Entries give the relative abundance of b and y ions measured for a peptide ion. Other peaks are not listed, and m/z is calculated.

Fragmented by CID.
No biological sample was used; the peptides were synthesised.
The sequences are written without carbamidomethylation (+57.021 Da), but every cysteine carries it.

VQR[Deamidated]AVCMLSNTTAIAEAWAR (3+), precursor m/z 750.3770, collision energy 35
228.6319/1 (b4²⁺)
246.1561/11 (y2)
385.2194/3 (b3)
423.7017/1 (b7²⁺)
432.2354/39 (y3)
444.2403/2 (y8²⁺)
456.2565/4 (b4)
480.2437/6 (b8²⁺)
494.7642/2 (y9²⁺)
503.2725/31 (y4)
523.7597/4 (b9²⁺)
545.2880/3 (y10²⁺)
555.3250/6 (b5)
580.7812/4 (b10²⁺)
602.3094/2 (y11²⁺)
631.3050/28 (b11²⁺)
632.3151/64 (y5)
645.8255/5 (y12²⁺)
681.8289/32 (b12²⁺)
702.3675/4 (y13²⁺)
703.3522/100 (y6)
715.3556/7 (b6)
717.3474/67 (b13²⁺)
773.8895/28 (b14²⁺)
809.4080/47 (b15²⁺)
816.4363/73 (y7)
846.3961/5 (b7)
847.9031/4 (y15²⁺)
873.9293/13 (b16²⁺)
887.4734/47 (y8)
909.4479/39 (b17²⁺)
932.9559/1 (y17²⁺)
959.4801/12 (b8)
988.5211/26 (y9)
1002.4875/37 (b18²⁺)
1011.4984/2 (y18²⁺)
1038.0061/9 (b19²⁺)
1046.5122/8 (b9)
1089.5687/6 (y10)
1160.5551/5 (b10)
1203.6117/3 (y11)
1261.6028/2 (b11)
1290.6437/4 (y12)
1362.6504/1 (b12)
1433.6875/2 (b13)

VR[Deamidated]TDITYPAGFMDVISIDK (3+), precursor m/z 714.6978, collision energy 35
262.1397/3 (y2)
358.2085/2 (b3)
375.2238/4 (y3)
425.7189/2 (b7²⁺)
462.2558/23 (y4)
473.2354/2 (b4)
474.2453/8 (b8²⁺)
509.7638/5 (b9²⁺)
534.2757/3 (y9²⁺)
538.2745/5 (b10²⁺)
575.3399/7 (y5)
586.3195/2 (b5)
598.3050/3 (y11²⁺)
611.8088/10 (b11²⁺)
646.8314/100 (y12²⁺)
674.4083/2 (y6)
677.3290/5 (b12²⁺)
687.3672/7 (b6)
728.3630/10 (y13²⁺)
734.8425/4 (b13²⁺)
778.8869/1 (y14²⁺)
784.3767/8 (b14²⁺)
789.4352/14 (y7)
840.9187/12 (b15²⁺)
850.4305/28 (b7)
884.4348/3 (b16²⁺)
892.9424/1 (y16²⁺)
920.4758/12 (y8)
940.9767/5 (b17²⁺)
947.4833/1 (b8)
998.4902/1 (b18²⁺)
1018.5204/2 (b9)
1067.5442/7 (y9)
1075.5419/2 (b10)
1124.5657/11 (y10)
1195.6028/2 (y11)
1222.6102/3 (b11)
1292.6555/9 (y12)

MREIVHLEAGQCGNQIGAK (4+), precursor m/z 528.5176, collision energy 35
218.1499/4 (y2)
258.6606/1 (y5²⁺)
275.1714/35 (y3)
315.6821/4 (y6²⁺)
336.8480/1 (b8³⁺)
344.1928/9 (y7²⁺)
379.5342/3 (b10³⁺)
383.7051/3 (b6²⁺)
388.2554/26 (y4)
417.1915/2 (b3)
422.2204/82 (b11³⁺)
424.2082/54 (y8²⁺)
440.2471/3 (b7²⁺)
475.5640/78 (b12³⁺)
488.2375/3 (y9²⁺)
494.5711/17 (b13³⁺)
504.7684/6 (b8²⁺)
516.3140/40 (y5)
532.5854/4 (b14³⁺)
540.2869/13 (b9²⁺)
568.7977/27 (b10²⁺)
575.2716/76 (b15³⁺)
608.6404/3 (y17³⁺)
612.9663/52 (b16³⁺)
616.7880/2 (y12²⁺)
629.3439/3 (b5)
630.3569/44 (y6)
631.9734/33 (b17³⁺)
632.8270/100 (b11²⁺)
655.6525/41 (b18³⁺)
673.3301/1 (y13²⁺)
687.3784/79 (y7)
712.8423/29 (b12²⁺)
741.3530/12 (b13²⁺)
766.4028/1 (b6)
798.3745/7 (b14²⁺)
847.4091/22 (y8)
847.9358/9 (y16²⁺)
862.4038/22 (b15²⁺)
947.4565/4 (b17²⁺)

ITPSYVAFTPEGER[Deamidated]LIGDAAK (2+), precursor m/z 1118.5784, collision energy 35
404.2140/2 (y4)
461.2354/11 (y5)
515.7800/2 (y10²⁺)
562.2871/1 (b5)
574.3195/7 (y6)
661.3555/8 (b6)
687.4036/6 (y7)
732.3926/8 (b7)
788.4043/1 (y15²⁺)
831.9223/1 (b15²⁺)
844.4887/5 (y8)
879.4611/20 (b8)
916.9751/1 (b17²⁺)
919.4702/2 (y17²⁺)
962.9862/44 (y18²⁺)
973.5313/2 (y9)
974.4885/1 (b18²⁺)
980.5088/25 (b9)
1010.0071/4 (b19²⁺)
1011.5126/90 (y19²⁺)
1030.5527/8 (y10)
1062.0364/5 (y20²⁺)
1077.5615/3 (b10)
1159.5953/1 (y11)
1206.6041/3 (b11)
1256.6481/100 (y12)
1357.6958/61 (y13)
1392.6682/3 (b13)
1504.7642/29 (y14)
1549.7533/2 (b14)
1575.8013/28 (y15)
1662.8374/5 (b15)
1674.8698/7 (y16)
1775.9214/12 (b16)
1832.9429/1 (b17)
1837.9331/2 (y17)
1947.9698/4 (b18)

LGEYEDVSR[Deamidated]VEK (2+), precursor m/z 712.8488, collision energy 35
276.1554/12 (y2)
300.1554/17 (b3)
375.2238/30 (y3)
417.2218/1 (y7²⁺)
463.2187/20 (b4)
525.7405/2 (b9²⁺)
532.3090/21 (y4)
563.2748/5 (y9²⁺)
592.2613/23 (b5)
619.3409/100 (y5)
627.7961/8 (y10²⁺)
656.3068/6 (y11²⁺)
718.4094/8 (y6)
806.3567/44 (b7)
833.4363/79 (y7)
893.3887/10 (b8)
962.4789/72 (y8)
1050.4739/15 (b9)
1125.5422/54 (y9)
1149.5422/14 (b10)
1254.5848/5 (y10)
1278.5848/22 (b11)
1311.6063/7 (y11)

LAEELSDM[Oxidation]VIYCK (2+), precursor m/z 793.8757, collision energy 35
307.1435/16 (y2)
314.1711/2 (b3)
415.2010/2 (y6²⁺)
443.2137/11 (b4)
470.2068/100 (y3)
556.2977/15 (b5)
583.2908/23 (y4)
643.3297/5 (b6)
682.3593/11 (y5)
701.8151/14 (y11²⁺)
737.3336/3 (y12²⁺)
758.3567/8 (b7)
829.3947/10 (y6)
905.3921/5 (b8)
944.4216/25 (y7)
1004.4605/30 (b9)
1031.4536/76 (y8)
1117.5446/85 (b10)
1144.5377/22 (y9)
1273.5803/10 (y10)
1280.6079/21 (b11)
1402.6229/3 (y11)
1440.6385/13 (b12)

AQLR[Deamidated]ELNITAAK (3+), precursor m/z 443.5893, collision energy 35
252.1630/2 (y5²⁺)
356.7030/5 (b6²⁺)
390.2347/30 (y4)
413.7245/8 (b7²⁺)
470.2722/13 (b4)
503.3188/16 (y5)
508.7904/17 (y9²⁺)
520.7904/4 (b9²⁺)
556.3090/35 (b10²⁺)
565.3324/100 (y10²⁺)
599.3148/4 (b5)
617.3617/18 (y6)
629.3617/16 (y11²⁺)
712.3988/4 (b6)
826.4418/9 (b7)

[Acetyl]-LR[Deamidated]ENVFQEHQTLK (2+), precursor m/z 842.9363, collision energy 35
260.1969/5 (y2)
313.1870/5 (b2)
361.2445/3 (y3)
401.7083/10 (b6²⁺)
442.2296/5 (b3)
489.3031/18 (y4)
515.7695/2 (y8²⁺)
556.2726/7 (b4)
565.3036/5 (y9²⁺)
598.7884/6 (b9²⁺)
622.3251/13 (y10²⁺)
626.3621/36 (y5)
655.3409/53 (b5)
662.8177/2 (b10²⁺)
686.8464/56 (y11²⁺)
713.3415/11 (b11²⁺)
755.4046/37 (y6)
765.3890/24 (y12²⁺)
769.8835/16 (b12²⁺)
802.4094/8 (b6)
883.4632/27 (y7)
930.4680/2 (b7)
1030.5316/100 (y8)
1059.5105/26 (b8)
1129.6000/32 (y9)
1196.5695/8 (b9)
1243.6429/37 (y10)
1324.6281/15 (b10)
1372.6855/52 (y11)
1425.6757/3 (b11)
1538.7598/19 (b12)

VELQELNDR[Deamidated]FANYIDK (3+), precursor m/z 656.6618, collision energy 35
229.1183/9 (b2)
262.1397/10 (y2)
326.6687/1 (y5²⁺)
342.2024/6 (b3)
362.1872/2 (y6²⁺)
375.2238/8 (y3)
435.7214/18 (y7²⁺)
470.2609/12 (b4)
514.2640/6 (y8²⁺)
538.2871/10 (y4)
549.7749/6 (b9²⁺)
571.7775/14 (y9²⁺)
599.3035/21 (b5)
623.3091/15 (b10²⁺)
628.7990/21 (y10²⁺)
685.3409/20 (y11²⁺)
712.3876/33 (b6)
715.8492/2 (b12²⁺)
723.3672/60 (y6)
749.8622/14 (y12²⁺)
797.3808/10 (b13²⁺)
813.8915/11 (y13²⁺)
826.4305/9 (b7)
853.9229/10 (b14²⁺)
870.4356/100 (y7)
911.4363/4 (b15²⁺)
934.9549/3 (y15²⁺)
941.4575/11 (b8)
1027.5208/2 (y8)
1098.5426/10 (b9)
1142.5476/2 (y9)

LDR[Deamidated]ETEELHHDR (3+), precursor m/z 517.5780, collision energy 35
175.1190/12 (y1)
214.1060/2 (y3²⁺)
229.1183/30 (b2)
282.6355/8 (y4²⁺)
290.1459/5 (y2)
339.1775/20 (y5²⁺)
386.2034/11 (b3)
403.6988/22 (y6²⁺)
427.2048/35 (y3)
468.2201/24 (y7²⁺)
494.2351/3 (b8²⁺)
562.7646/2 (b9²⁺)
564.2637/12 (y4)
583.2653/100 (y9²⁺)
616.2937/1 (b5)
631.2940/3 (b10²⁺)
661.8078/93 (y10²⁺)
677.3478/4 (y5)
688.8075/16 (b11²⁺)
719.3213/65 (y11²⁺)
745.3363/2 (b6)
806.3904/3 (y6)
874.3788/3 (b7)

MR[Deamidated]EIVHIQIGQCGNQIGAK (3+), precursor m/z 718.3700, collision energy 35
275.1714/7 (y3)
289.1329/5 (b2)
384.1971/2 (b6²⁺)
388.2554/4 (y4)
418.1755/3 (b3)
424.2082/7 (y8²⁺)
440.7391/1 (b7²⁺)
488.2375/3 (y9²⁺)
504.7684/14 (b8²⁺)
516.3140/11 (y5)
531.2595/1 (b4)
561.3104/10 (b9²⁺)
573.2902/13 (y11²⁺)
589.8212/4 (b10²⁺)
630.3569/4 (y6)
637.3195/5 (y12²⁺)
653.8505/4 (b11²⁺)
687.3784/19 (y7)
693.8616/6 (y13²⁺)
733.8658/2 (b12²⁺)
762.3910/6 (y14²⁺)
767.3868/3 (b6)
811.9252/15 (y15²⁺)
819.3979/1 (b14²⁺)
847.4091/25 (y8)
868.4672/18 (y16²⁺)
880.4709/4 (b7)
883.4272/5 (b15²⁺)
932.9885/100 (y17²⁺)
939.9693/9 (b16²⁺)
968.4800/2 (b17²⁺)
975.4677/6 (y9)
1003.9986/6 (b18²⁺)
1008.5295/7 (b8)
1011.5311/3 (y18²⁺)
1032.4891/23 (y10)
1121.6135/6 (b9)
1145.5731/8 (y11)
1178.6350/2 (b10)
1273.6317/2 (y12)
1306.6936/1 (b11)